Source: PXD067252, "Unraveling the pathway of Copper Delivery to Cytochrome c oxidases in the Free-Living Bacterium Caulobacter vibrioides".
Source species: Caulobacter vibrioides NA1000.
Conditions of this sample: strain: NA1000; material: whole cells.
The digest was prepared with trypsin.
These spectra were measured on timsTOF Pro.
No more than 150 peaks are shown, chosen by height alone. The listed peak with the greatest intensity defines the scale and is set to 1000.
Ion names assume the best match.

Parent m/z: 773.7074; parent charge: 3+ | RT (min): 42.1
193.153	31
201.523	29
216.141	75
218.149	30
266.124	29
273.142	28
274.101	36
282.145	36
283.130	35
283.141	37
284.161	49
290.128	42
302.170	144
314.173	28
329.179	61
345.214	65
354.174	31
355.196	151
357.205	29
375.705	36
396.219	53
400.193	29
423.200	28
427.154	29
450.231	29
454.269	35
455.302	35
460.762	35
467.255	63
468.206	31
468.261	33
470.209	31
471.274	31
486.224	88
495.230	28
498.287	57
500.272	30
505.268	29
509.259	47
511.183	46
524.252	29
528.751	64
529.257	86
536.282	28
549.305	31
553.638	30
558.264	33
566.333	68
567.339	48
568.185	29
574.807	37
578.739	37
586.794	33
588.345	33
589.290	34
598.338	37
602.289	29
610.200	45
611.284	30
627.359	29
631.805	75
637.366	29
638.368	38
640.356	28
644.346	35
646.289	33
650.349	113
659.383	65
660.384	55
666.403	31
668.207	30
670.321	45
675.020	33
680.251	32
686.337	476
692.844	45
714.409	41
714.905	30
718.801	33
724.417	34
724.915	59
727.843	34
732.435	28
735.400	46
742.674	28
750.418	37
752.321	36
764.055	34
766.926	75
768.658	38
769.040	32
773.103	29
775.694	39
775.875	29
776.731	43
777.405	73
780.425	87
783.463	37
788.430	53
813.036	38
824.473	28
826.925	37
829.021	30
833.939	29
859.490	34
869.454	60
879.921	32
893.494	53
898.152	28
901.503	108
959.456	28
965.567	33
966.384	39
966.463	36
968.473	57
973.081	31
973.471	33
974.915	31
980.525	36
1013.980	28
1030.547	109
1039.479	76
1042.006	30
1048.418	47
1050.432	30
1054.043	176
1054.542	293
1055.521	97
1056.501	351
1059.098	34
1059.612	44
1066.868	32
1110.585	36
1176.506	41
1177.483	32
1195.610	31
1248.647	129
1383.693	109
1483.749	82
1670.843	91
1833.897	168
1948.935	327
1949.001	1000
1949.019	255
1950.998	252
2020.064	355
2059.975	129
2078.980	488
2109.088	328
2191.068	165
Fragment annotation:
218.15,y2
588.35,y5
659.38,y6
788.43,y7
901.50,y8
1030.55,y9
1670.84,y14
1833.90,y15
1948.94,y16
1039.48,y17++
2191.07,y18
486.22,b5
1048.42,b9
1176.51,b10
329.18,y3-H2O
826.93,y14-H2O++
966.46,y16-NH3++
2059.98,y17-H2O
468.21,b5-H2O
660.38,y6 iso1
Rank 1: GAIEDYFDHQIELEAQLEAK
Confidence: 0.99
Not ruled out: none close
Modifications: none; Monoisotopic mass: 2318.1067 Da; Mass error: -2.7 ppm; Share of listed intensity explained: 16%; Cleavages seen: 13 of 19; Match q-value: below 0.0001; Neutral mass: 2318.100 Da
Probably co-isolated: TLSAPNALAVVDLPC[+57.0215]LPNHYR (3+, m/z 774.40): y4 589.29, y5 686.34, y7 959.46, y11 1383.69, y17 1949.02, y18 2020.06